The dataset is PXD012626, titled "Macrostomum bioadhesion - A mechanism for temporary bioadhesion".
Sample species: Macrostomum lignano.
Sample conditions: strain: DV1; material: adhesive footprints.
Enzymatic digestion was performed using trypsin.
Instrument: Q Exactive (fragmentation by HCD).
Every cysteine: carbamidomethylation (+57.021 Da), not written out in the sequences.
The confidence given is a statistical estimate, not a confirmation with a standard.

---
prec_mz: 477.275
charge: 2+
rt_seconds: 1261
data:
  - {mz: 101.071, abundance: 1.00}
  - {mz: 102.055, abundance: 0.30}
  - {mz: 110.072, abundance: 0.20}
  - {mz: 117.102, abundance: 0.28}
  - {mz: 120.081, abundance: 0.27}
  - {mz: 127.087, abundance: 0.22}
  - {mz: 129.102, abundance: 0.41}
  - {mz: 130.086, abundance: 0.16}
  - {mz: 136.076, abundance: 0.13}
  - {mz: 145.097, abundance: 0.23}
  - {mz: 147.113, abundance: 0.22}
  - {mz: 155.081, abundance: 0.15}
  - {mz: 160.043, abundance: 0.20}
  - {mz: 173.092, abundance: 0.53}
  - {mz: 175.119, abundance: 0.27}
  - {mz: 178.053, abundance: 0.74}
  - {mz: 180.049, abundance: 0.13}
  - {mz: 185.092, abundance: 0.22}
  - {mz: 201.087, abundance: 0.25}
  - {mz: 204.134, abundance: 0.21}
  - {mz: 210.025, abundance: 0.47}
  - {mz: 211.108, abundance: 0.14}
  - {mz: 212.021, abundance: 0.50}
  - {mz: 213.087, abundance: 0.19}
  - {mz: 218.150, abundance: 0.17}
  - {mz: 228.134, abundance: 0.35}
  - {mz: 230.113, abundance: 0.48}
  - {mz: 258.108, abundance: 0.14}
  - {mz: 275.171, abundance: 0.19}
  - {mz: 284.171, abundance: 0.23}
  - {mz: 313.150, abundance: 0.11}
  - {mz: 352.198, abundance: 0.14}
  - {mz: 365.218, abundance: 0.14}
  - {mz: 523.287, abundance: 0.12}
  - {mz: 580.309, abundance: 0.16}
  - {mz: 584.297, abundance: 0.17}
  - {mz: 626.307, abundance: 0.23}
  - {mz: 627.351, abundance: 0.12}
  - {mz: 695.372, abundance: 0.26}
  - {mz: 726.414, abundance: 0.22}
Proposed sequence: VQVTLEHK
Confidence in the match: low, 50%
Alternative assignments: VQVTIEHK - low, 50%
Neutral mass: 952.535 Da
Annotated peaks (best match): 101.071 = Q immonium; 102.055 = E immonium; 110.072 = H immonium; 129.102 = y1-H2O+; 130.086 = y1-NH3+; 147.113 = y1+; 211.108 = b2-NH3+; 228.134 = b2+; 284.171 = y2+; 627.351 = y5+; 726.414 = y6+